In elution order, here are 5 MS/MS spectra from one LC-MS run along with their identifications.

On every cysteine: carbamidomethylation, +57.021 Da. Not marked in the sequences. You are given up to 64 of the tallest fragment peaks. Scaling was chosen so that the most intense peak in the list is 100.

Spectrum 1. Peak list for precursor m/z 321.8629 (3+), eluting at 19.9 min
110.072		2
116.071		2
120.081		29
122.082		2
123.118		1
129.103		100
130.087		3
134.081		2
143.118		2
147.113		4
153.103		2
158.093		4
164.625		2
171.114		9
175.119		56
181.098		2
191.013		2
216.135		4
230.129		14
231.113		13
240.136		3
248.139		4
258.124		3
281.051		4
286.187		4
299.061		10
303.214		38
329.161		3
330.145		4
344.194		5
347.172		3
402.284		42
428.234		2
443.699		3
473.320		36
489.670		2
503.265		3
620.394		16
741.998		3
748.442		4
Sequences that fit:
- SKQFAVKR | confident, 98%
Modified residues: none
Molecular formula: C43H74N14O11
Matched intensity: 56%
From protein: Sorting nexin-1 (SNX1, Q13596)
Annotation: [(175.119, "y1"), (303.214, "y2"), (402.284, "y3"), (473.320, "y4"), (620.394, "y5"), (748.442, "y6"), (216.135, "b2"), (344.194, "b3"), (158.093, "y1-NH3"), (286.187, "y2-NH3"), (143.118, "int. AV-CO"), (171.114, "int. AV"), (347.172, "int. QFA"), (120.081, "immonium F")]

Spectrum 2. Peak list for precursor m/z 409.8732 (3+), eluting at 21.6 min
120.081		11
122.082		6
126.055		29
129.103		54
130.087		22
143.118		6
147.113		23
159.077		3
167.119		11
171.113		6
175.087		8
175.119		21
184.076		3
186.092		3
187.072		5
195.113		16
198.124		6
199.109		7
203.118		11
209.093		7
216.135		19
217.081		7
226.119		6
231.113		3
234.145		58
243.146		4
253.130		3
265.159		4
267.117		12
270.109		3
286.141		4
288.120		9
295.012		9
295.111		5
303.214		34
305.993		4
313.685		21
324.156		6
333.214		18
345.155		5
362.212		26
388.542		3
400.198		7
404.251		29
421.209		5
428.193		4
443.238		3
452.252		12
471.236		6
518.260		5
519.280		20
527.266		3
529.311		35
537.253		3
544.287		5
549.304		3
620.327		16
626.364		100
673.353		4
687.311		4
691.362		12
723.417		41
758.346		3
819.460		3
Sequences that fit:
- M(ox)FNKATDAVSK | confident, 99%
Modified residues: oxidation on M1
Molecular formula: C52H86N14O18S
Matched intensity: 40%
From protein: Sorting nexin-1 (SNX1, Q13596)
Annotation: [(147.113, "y1"), (234.145, "y2"), (333.214, "y3"), (404.251, "y4"), (519.280, "y5"), (620.327, "y6"), (691.362, "y7"), (819.460, "y8"), (295.111, "b2"), (537.253, "b4"), (129.103, "y1-H2O"), (130.087, "y1-NH3"), (216.135, "y2-H2O"), (673.353, "y7-H2O"), (231.113, "b2-CH4SO"), (345.155, "b3-CH4SO"), (544.287, "b5-CH4SO"), (267.117, "a2"), (388.542, "p-CH4SO 3+"), (270.109, "int. ATD-H2O"), (286.141, "int. DAV"), (288.120, "int. ATD"), (120.081, "immonium F")]

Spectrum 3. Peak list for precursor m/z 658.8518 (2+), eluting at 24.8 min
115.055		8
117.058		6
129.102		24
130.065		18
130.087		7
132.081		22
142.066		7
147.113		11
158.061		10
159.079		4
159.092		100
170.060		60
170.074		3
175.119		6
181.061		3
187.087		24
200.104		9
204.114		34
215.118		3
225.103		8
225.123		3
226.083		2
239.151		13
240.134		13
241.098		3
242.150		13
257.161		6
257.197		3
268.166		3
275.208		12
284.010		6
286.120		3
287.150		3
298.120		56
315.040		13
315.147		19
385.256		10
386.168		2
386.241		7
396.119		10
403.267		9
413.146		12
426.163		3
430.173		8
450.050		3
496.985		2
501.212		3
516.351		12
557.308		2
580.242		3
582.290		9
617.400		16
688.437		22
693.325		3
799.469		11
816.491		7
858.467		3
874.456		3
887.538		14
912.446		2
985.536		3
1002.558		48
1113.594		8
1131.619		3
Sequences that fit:
- WQDAQATLQKK | confident, 99%
Modified residues: none
Molecular formula: C58H93N17O18
Matched intensity: 59%
From protein: Sorting nexin-1 (SNX1, Q13596)
Annotation: [(147.113, "y1"), (275.208, "y2"), (403.267, "y3"), (516.351, "y4"), (617.400, "y5"), (688.437, "y6"), (816.491, "y7"), (887.538, "y8"), (1002.558, "y9"), (315.147, "b2"), (430.173, "b3"), (501.212, "b4"), (129.102, "y1-H2O"), (130.087, "y1-NH3"), (257.197, "y2-H2O"), (385.256, "y3-H2O"), (386.241, "y3-NH3"), (799.469, "y7-NH3"), (985.536, "y9-NH3"), (1113.594, "y10-NH3"), (298.120, "b2-NH3"), (413.146, "b3-NH3"), (287.150, "a2"), (200.104, "int. AQ"), (242.150, "int. LQ"), (257.161, "int. QK"), (386.168, "int. DAQA"), (159.092, "immonium W")]

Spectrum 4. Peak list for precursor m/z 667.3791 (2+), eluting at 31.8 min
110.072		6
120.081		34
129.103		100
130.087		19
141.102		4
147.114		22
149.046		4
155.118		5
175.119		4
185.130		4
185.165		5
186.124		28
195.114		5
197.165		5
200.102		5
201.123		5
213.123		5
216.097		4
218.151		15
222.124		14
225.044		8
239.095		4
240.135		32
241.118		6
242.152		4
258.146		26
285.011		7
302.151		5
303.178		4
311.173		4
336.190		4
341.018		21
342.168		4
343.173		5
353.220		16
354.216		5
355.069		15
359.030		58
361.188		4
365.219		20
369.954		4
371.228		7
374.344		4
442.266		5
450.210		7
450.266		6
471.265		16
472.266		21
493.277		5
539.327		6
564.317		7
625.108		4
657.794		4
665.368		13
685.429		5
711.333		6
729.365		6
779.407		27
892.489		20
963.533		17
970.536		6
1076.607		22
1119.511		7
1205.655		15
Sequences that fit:
- KELALNTAQFAK | confident, 99%
Modified residues: none
Molecular formula: C60H100N16O18
Matched intensity: 57%
From protein: Sorting nexin-1 (SNX1, Q13596)
Annotation: [(147.114, "y1"), (218.151, "y2"), (365.219, "y3"), (493.277, "y4"), (564.317, "y5"), (665.368, "y6"), (779.407, "y7"), (892.489, "y8"), (963.533, "y9"), (1076.607, "y10"), (1205.655, "y11"), (258.146, "b2"), (371.228, "b3"), (442.266, "b4"), (129.103, "y1-H2O"), (130.087, "y1-NH3"), (201.123, "y2-NH3"), (240.135, "b2-H2O"), (241.118, "b2-NH3"), (353.220, "b3-H2O"), (185.130, "int. LA"), (200.102, "int. AQ"), (216.097, "int. NT"), (120.081, "immonium F")]

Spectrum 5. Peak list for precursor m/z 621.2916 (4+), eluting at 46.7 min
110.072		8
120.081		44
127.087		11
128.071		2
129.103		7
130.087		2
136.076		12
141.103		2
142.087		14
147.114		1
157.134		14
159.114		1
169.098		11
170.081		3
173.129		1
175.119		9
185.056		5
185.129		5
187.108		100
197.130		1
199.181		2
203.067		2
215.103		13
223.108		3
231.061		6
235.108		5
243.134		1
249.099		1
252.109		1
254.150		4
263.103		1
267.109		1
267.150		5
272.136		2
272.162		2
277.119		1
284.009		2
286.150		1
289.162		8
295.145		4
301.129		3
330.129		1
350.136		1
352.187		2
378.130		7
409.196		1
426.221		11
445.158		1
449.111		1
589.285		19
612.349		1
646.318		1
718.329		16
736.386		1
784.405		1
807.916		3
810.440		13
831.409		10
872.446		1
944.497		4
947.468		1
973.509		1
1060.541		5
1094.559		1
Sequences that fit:
- DVDDFFEHERTFLLEYHNR | confident, 99%
Modified residues: none
Molecular formula: C112H156N30O35
Matched intensity: 70%
From protein: Sorting nexin-6 (SNX6, Q9UNH7)
Annotation: [(175.119, "y1"), (289.162, "y2"), (426.221, "y3"), (589.285, "y4"), (295.145, "y4 2+"), (718.329, "y5"), (831.409, "y6"), (944.497, "y7"), (807.916, "y12 2+"), (215.103, "b2"), (330.129, "b3"), (445.158, "b4"), (272.136, "y2-NH3"), (409.196, "y3-NH3"), (187.108, "a2"), (203.067, "int. DD-CO"), (231.061, "int. DD"), (235.108, "int. DF-CO"), (243.134, "int. LE"), (249.099, "int. EH-H2O"), (252.109, "int. HN"), (263.103, "int. DF"), (267.109, "int. EH"), (277.119, "int. FE"), (286.150, "int. ER"), (301.129, "int. YH"), (378.130, "int. DDF"), (110.072, "immonium H"), (120.081, "immonium F"), (136.076, "immonium Y")]

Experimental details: The sample was obtained from Homo sapiens. Protease: trypsin. The peptide ions were fragmented by HCD.